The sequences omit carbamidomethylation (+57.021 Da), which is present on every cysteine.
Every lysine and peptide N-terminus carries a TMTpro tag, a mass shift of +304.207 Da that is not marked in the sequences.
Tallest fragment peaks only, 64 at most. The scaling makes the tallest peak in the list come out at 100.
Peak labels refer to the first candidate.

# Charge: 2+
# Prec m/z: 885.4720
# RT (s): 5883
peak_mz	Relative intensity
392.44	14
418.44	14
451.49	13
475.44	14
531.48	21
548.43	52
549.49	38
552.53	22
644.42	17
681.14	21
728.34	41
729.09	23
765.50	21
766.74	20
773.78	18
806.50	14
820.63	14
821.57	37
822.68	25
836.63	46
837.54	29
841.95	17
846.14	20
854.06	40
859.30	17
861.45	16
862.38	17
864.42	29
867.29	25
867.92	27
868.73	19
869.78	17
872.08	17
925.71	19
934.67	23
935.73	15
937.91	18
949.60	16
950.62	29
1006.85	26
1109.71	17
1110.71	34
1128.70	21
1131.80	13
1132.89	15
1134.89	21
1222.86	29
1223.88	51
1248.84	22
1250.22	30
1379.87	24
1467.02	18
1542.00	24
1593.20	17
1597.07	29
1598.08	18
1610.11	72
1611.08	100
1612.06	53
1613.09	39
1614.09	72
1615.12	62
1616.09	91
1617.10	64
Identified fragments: b1 (392.44) | y3 (451.49) | y4-NH3 (531.48) | y4 (548.43) | y5-NH3 (644.42) | b4 (765.50) | y6 (821.57) | y6 isotope (822.68) | b5 (836.63) | b5 isotope (837.54) | y7 (934.67) | y7 isotope (935.73) | b6 (949.60) | b7 (1109.71) | b8 (1222.86)
Peptide call: SMNQAICIPLYR
Posterior probability: 90%
Close rivals: none found
Chemical formula: C71[13C]7H129N19[15N]2O21S2
Calculated mass: 1768.9289 Da
Precursor mass error: +0.3 ppm
Backbone bonds with an ion: 7 of 11
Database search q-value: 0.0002
Protein: Anaphase-promoting complex subunit 4 (ANAPC4, Q9UJX5)
Protein positions: 547-558
Organism: Homo sapiens

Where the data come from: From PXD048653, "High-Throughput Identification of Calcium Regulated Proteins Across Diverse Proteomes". The sample was obtained from Homo sapiens. Sample details: strain: HEK293T; material: cell lysate, soluble fraction after heating; treatment: thermal gradient 42-62 °C (PISA). Proteolysis was carried out with trypsin. Instrument: Orbitrap Eclipse; fragmentation: CID. The fragment scans are low resolution (about ±0.5 m/z).